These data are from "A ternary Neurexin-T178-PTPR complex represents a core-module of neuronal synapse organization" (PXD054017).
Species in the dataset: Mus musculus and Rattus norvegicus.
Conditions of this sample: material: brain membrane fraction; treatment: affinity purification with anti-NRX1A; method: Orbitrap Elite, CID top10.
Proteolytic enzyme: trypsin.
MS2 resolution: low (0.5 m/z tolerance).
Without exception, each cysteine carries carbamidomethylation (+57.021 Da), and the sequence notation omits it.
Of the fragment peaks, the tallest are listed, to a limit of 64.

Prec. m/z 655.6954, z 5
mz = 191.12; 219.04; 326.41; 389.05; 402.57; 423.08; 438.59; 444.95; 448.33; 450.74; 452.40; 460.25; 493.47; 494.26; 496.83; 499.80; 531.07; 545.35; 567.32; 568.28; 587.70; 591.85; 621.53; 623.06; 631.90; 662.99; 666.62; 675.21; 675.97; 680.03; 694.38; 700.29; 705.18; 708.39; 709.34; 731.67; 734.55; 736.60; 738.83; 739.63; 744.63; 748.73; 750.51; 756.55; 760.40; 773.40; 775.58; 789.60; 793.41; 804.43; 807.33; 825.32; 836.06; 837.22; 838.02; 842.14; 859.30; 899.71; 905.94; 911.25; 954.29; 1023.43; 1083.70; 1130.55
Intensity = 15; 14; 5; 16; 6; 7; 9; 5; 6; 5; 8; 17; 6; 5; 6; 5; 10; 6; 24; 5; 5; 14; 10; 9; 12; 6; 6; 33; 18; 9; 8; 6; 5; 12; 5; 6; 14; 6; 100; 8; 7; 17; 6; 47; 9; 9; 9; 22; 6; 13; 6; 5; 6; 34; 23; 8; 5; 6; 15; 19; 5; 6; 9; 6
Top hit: no confident match
Measured neutral mass: 3273.441 Da